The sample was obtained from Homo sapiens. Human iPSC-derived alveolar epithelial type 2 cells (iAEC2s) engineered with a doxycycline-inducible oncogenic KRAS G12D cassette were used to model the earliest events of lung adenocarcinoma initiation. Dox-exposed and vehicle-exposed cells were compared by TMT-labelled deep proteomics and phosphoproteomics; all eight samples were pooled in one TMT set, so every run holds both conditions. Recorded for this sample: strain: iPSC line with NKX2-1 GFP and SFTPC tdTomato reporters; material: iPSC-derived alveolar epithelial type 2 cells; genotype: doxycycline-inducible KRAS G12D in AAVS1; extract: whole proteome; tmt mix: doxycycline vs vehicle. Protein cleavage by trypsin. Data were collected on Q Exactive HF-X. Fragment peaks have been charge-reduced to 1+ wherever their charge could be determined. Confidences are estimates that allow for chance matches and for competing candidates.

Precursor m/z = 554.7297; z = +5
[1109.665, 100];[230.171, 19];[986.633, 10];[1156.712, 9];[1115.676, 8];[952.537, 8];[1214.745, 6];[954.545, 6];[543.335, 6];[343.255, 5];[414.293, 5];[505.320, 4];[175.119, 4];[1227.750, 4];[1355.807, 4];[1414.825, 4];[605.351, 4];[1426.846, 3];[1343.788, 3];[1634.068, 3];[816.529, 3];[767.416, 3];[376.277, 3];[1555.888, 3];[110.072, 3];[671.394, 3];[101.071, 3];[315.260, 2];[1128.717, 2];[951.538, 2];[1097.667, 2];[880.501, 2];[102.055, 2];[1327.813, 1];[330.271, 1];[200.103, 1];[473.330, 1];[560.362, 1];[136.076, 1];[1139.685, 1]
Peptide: [+229.1629]-IAEQQK[+229.1629]AQAEVEGLGK[+229.1629]GVAR
Reliability: 99%
PTMs: a TMT 6/10/11-plex tag on the N-terminus, a TMT 6/10/11-plex tag on K6 and a TMT 6/10/11-plex tag on K16 | Share of listed intensity explained: 44% | Cleavages seen: 13 of 19 | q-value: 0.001 | Species: Homo sapiens | Order taken from the database: Q5-K6, G13-L14, G15-A19
Peak assignments:
101.071	imm. Q
102.055	imm. E
175.119	y1
230.171	whole tag
315.260	a1
343.255	b1
414.293	b2
543.335	b3
671.394	b4
816.529	y6
986.633	y8
1097.667	y9-H2O
1115.676	y9
1128.717	a6
1139.685	b6-NH3
1156.712	b6
1214.745	y10
1227.750	b7
1327.813	a8
1343.788	y11
1355.807	b8
1414.825	y12
1426.846	b9
1555.888	b10